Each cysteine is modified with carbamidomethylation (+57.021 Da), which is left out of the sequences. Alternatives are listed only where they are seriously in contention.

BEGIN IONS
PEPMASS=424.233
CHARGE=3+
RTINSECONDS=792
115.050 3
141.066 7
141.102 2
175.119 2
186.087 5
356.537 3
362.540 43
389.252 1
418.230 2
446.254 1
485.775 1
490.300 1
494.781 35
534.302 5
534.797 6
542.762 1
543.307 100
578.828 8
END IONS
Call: GGAPPRSGTTTIR
Chance of being right: 0.99
Modifications: none; Chemical formula: C52H91N19O18; Theoretical neutral mass: 1269.6789 Da; Share of listed intensity explained: 94%; Residues the ladder does not order: R6-T9, T11-I12
Marked peaks: 543.307 = y10++, 362.540 = y10+++, 494.781 = y9++, 578.828 = y11++, 534.797 = y10-NH3++, 186.087 = b3, 534.302 = y10-H2O++, 115.050 = b2, 175.119 = y1, 418.230 = prec-H2O+++, 485.775 = y9-H2O++, 446.254 = y8++, 490.300 = y4, 389.252 = y3

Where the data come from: Sample conditions: run type: standard. Fragmentation was carried out by HCD. Sample: chemically synthesised peptides.